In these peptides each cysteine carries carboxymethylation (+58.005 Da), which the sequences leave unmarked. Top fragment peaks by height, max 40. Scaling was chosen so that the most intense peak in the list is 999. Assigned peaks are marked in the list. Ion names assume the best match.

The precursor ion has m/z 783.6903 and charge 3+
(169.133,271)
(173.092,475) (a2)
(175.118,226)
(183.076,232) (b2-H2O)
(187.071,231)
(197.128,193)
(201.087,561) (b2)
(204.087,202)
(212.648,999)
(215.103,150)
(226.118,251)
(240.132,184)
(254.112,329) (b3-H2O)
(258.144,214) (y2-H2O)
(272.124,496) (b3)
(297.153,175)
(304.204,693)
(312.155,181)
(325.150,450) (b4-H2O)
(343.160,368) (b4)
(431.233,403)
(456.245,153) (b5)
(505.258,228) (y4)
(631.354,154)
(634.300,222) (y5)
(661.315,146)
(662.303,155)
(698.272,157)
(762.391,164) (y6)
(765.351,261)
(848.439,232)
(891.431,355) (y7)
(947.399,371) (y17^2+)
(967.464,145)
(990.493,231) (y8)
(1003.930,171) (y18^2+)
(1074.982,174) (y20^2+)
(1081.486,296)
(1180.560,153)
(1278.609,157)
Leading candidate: EAAALGSHGSCSTEVEKETQEK
Certainty: good
Modified residues: only the fixed ones
Monoisotopic mass: 2348.0438 Da
Mass error: +2.2 ppm
Intensity explained: 46%
Backbone bonds with an ion: 9 of 21
Measured neutral mass: 2348.049 Da

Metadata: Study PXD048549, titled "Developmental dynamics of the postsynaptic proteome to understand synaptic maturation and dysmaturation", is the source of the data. Organisms in this study: Callithrix jacchus and Mus musculus. The sample: health: normal; time: adult; extract: postsynaptic density fraction. Proteins were subjected to digestion with trypsin. Instrument and fragmentation method: Q Exactive HF-X, HCD.